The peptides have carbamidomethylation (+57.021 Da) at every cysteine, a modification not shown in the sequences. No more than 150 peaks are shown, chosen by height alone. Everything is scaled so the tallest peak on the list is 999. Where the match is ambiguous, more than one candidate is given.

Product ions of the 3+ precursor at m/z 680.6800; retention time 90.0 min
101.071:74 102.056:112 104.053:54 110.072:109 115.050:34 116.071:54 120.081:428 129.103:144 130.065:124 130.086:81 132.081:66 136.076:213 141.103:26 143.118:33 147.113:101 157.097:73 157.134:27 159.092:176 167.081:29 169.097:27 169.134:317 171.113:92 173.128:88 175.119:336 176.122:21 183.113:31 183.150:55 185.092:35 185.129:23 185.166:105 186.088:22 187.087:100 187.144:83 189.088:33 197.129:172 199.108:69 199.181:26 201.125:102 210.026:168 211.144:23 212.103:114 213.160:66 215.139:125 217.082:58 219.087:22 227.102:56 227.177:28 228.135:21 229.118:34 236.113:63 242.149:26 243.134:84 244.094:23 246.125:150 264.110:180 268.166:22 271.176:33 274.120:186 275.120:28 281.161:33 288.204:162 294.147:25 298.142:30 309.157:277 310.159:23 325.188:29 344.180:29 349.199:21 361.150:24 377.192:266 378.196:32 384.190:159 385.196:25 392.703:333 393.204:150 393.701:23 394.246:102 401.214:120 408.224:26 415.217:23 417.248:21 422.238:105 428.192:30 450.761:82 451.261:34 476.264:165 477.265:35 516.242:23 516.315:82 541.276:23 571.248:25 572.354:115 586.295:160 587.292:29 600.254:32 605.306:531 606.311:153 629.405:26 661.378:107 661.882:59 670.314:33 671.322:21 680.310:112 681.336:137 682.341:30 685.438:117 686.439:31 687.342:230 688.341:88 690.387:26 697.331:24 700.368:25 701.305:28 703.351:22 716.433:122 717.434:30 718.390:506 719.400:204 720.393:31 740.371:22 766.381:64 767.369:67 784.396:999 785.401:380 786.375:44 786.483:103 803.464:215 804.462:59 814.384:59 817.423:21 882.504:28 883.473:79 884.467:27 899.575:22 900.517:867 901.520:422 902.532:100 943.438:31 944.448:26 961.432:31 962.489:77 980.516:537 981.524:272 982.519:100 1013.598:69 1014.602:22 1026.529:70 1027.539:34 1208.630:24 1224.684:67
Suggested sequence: SWSWATLEVPVPTGQPER (0.99)
Mods: none; Chemical formula: C93H138N24O28; Precursor mass error: +3.4 ppm; Explained intensity: 33%; Bonds covered: 11 of 17; Species: Homo sapiens
Peak assignments: 101.071 -> imm Q, 102.056 -> imm E, 159.092 -> imm W, 175.119 -> y1, 176.122 -> y1 isotope, 246.125 -> a2, 274.120 -> b2, 275.120 -> b2 isotope, 344.180 -> y6++, 361.150 -> b3, 384.190 -> y3-NH3, 385.196 -> y3-NH3 isotope, 392.703 -> y7++, 393.204 -> y7++ isotope, 401.214 -> y3, 415.217 -> int(ATLE), 586.295 -> y5, 600.254 -> b5-H2O, 670.314 -> y6-NH3, 671.322 -> y6-NH3 isotope, 687.342 -> y6, 688.341 -> y6 isotope, 701.305 -> b6-H2O, 766.381 -> y7-H2O, 767.369 -> y7-NH3, 784.396 -> y7, 785.401 -> y7 isotope, 814.384 -> b7-H2O, 883.473 -> y8, 943.438 -> b8-H2O, 944.448 -> b8-H2O isotope, 961.432 -> b8, 980.516 -> y9, 981.524 -> y9 isotope, 982.519 -> y9 2nd isotope, 1208.630 -> y11

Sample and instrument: The sample was prepared from Homo sapiens. Experimental condition: material: kidney tissue; method: LC-MS/MS, Q Exactive HF. Digestion was done with trypsin. Acquired with HCD fragmentation.